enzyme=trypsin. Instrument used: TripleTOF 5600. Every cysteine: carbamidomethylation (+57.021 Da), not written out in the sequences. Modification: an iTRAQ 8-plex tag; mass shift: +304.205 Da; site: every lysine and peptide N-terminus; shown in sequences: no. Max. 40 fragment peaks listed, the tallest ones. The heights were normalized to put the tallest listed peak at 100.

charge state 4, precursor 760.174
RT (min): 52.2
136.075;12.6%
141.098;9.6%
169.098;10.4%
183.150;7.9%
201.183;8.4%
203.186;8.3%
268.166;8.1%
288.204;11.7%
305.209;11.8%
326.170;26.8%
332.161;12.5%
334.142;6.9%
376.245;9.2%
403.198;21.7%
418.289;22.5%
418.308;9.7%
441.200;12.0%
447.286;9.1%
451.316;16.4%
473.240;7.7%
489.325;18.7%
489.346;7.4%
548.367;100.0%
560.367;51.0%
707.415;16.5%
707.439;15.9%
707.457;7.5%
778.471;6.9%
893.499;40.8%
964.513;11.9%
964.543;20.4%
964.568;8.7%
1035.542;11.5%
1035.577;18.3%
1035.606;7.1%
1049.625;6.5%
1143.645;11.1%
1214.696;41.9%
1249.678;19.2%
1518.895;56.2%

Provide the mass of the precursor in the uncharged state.
3036.667 Da, found by subtracting 1.00728 from the m/z and multiplying the difference by 4.

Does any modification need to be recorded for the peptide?
Modifications to report: none.

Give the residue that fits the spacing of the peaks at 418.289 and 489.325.
The residue matching the gap of 71.036 is alanine (A), residue mass 71.037.

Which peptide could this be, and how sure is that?
#1 IAAFADAAVDPIDFPVAPAYAVPK, very strong, 99%

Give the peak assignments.
548.367 = y(2), 560.367 = b(3), 893.499 = b(6), 326.170 = internal DPI, 418.289 = b(1), 403.198 = internal APAY, 964.543 = b(7), 1249.678 = b(10), 489.325 = b(2), 1035.577 = b(8), 451.316 = y(1), 707.439 = b(4), 136.075 = immonium Y, 332.161 = internal PAY, 305.209 = whole tag, 169.098 = internal AP, 268.166 = internal PVA, 473.240 = internal PIDF, 778.471 = b(5), 1049.625 = y(7)

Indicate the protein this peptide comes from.
Acetyl-CoA acetyltransferase, mitochondrial (ACAT1, A0ABI7XE45), residues 312 to 335.